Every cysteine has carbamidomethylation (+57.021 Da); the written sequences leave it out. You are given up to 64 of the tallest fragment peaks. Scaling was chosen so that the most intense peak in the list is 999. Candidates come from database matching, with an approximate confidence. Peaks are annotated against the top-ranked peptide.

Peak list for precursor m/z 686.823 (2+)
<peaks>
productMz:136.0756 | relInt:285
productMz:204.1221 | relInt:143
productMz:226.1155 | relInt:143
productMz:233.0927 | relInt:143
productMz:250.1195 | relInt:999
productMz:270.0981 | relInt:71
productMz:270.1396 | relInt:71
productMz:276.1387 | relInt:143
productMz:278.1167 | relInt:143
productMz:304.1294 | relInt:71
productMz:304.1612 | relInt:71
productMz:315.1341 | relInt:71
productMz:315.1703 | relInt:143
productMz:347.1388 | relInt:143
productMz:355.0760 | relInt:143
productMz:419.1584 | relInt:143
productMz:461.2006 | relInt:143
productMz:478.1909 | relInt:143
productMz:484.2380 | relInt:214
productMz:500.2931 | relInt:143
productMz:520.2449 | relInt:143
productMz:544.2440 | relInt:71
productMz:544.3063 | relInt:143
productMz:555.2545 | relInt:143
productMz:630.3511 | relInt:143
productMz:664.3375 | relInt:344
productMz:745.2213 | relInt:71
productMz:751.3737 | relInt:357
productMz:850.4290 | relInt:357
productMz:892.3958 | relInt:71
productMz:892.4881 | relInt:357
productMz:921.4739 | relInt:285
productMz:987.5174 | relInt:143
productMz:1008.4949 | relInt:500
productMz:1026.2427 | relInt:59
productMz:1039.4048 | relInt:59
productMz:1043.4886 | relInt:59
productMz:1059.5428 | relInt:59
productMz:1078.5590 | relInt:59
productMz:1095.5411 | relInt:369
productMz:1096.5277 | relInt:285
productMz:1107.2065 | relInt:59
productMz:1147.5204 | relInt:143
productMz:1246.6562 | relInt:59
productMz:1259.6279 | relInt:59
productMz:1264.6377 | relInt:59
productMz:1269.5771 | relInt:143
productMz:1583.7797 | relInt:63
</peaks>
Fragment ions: [(664.3375, "y6"), (751.3737, "y7"), (850.4290, "y8"), (921.4739, "y9"), (1008.4949, "y10"), (1095.5411, "y11"), (278.1167, "b2"), (347.1388, "b3-H2O"), (250.1195, "a2"), (136.0756, "immonium Y")]
Top hit: NYSSAVSPAEYGK (prob. 99%)
PTMs: none
Elemental formula: C60H89N15O22
Calculated mass: 1371.6307 Da
Intensity explained: 46%
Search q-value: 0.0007
Protein: LIM domain-containing protein A-like isoform X1 (LOC101511316, A0A1S2Z626)
Residues: 747-759
Taxon: Cicer arietinum
Precursor neutral mass: 1371.631 Da
Residues whose order the peaks leave open: N1-Y2, P8-K13

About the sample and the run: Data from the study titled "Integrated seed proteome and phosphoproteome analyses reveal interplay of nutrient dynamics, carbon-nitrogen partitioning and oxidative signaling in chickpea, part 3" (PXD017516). Organism of origin: Cicer arietinum. Proteins were subjected to digestion with trypsin. The experiment used TripleTOF 6600 as its mass spectrometer.